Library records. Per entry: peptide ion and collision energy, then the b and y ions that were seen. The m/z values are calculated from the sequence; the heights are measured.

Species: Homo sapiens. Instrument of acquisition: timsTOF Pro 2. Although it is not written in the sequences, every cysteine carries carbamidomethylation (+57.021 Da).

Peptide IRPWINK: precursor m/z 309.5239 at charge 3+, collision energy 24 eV
261.156	80	y_2
270.192	75	b_2
329.190	100	y_5^2+
374.240	92	y_3
407.240	100	y_6^2+
553.325	87	b_4
560.319	60	y_4
666.409	84	b_5

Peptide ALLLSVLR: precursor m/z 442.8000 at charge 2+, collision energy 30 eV
288.203	74	y_2
298.213	31	b_3
474.303	33	y_4
587.388	100	y_5
700.472	75	y_6

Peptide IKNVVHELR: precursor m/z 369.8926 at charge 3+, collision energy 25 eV
277.656	64	y_4^2+
288.203	56	y_2
327.190	5	y_5^2+
356.229	38	b_3
376.724	54	y_6^2+
417.246	100	y_3
433.746	32	y_7^2+
455.298	33	b_4
497.793	57	y_8^2+
554.305	57	y_4
554.366	5	b_5
653.373	53	y_5
752.441	51	y_6
866.484	56	y_7